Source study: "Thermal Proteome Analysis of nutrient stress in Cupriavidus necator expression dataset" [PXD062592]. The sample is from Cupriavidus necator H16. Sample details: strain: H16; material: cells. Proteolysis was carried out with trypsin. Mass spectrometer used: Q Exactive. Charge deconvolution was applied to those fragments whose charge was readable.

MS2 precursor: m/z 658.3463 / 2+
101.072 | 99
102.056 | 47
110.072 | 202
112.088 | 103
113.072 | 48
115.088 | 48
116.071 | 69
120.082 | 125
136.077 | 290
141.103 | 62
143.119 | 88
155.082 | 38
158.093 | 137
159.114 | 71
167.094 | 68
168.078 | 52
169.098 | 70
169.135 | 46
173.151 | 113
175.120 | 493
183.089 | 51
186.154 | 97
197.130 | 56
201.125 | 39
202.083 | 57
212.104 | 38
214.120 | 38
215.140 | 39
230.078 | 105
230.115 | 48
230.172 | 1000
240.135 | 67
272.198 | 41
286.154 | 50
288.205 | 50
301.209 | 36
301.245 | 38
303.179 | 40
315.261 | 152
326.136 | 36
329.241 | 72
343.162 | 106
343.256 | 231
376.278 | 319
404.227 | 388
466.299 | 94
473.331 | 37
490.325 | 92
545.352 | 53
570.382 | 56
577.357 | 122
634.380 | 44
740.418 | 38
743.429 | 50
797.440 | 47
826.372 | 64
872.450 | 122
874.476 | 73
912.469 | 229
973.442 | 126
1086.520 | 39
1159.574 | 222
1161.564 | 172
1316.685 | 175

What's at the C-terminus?
It is arginine (R).

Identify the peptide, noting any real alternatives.
(tmt)-LFSYGDTQR [very strong, 99%]

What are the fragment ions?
[(101.072, "imm Q"), (112.088, "imm R-NH3"), (120.082, "imm F"), (136.077, "imm Y"), (158.093, "y1-NH3"), (175.120, "y1"), (230.172, "cleaved tag"), (286.154, "y2-NH3"), (303.179, "y2"), (315.261, "a1"), (343.256, "b1"), (404.227, "y3"), (490.325, "b2"), (577.357, "b3"), (740.418, "b4"), (797.440, "b5"), (826.372, "y7"), (912.469, "b6"), (973.442, "y8")]

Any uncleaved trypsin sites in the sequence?
None present.

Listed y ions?
y1, y2, y3, y7 and y8.

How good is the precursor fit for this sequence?
Against the calculated m/z of 658.3458, the error is +0.7 ppm.

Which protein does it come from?
Catalase (katE1, Q0K737), residues 335 to 343.